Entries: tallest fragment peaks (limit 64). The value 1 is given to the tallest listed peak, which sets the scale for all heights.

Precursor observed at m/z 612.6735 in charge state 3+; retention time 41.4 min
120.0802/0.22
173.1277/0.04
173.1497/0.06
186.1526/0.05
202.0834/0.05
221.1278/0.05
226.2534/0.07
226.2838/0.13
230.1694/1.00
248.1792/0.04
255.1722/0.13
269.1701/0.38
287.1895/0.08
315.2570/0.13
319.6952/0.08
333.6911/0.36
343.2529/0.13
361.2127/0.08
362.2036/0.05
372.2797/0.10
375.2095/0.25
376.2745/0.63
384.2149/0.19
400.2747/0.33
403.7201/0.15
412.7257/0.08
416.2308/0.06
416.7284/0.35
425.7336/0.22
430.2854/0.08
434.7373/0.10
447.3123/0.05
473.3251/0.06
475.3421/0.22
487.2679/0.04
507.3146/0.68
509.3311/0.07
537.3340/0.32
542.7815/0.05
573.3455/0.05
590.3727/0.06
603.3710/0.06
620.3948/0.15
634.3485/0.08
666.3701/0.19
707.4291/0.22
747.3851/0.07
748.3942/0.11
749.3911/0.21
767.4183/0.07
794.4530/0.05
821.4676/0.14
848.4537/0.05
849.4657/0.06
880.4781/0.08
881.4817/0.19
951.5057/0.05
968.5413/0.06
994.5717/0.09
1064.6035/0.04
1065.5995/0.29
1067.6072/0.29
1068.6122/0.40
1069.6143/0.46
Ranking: {"(tmt)-GIHETTFNSIMK(tmt)": "99%"}
PTMs: a TMT 6/10/11-plex tag on the N-terminus and a TMT 6/10/11-plex tag on K12
Formula: C76[13C]8H136N18[15N]2O23S
Bonds covered: 11 of 11
Termini: one end was not made by the enzyme
Order not shown by the fragments: none
Peak assignments:
cleaved tag	230.1694
y2	507.3146
y1	376.2745
b3²⁺	269.1701
b4²⁺	333.6911
b2	400.2747
b3	537.3340
b5-H2O²⁺	375.2095
imm. F	120.0802
b6-H2O²⁺	425.7336
y4	707.4291
b5²⁺	384.2149
b4	666.3701
y3	620.3948
y5	821.4676
b6²⁺	434.7373
a2	372.2797
b1	287.1895
b5	767.4183
y6	968.5413
y3-NH3	603.3710
int(NS)	202.0834
y6-NH3	951.5057

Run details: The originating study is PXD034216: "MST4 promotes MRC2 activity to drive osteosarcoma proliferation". The biological source of the sample is Homo sapiens. The proteins had been digested by trypsin. Precursors were fragmented using HCD; instrument: Orbitrap Fusion.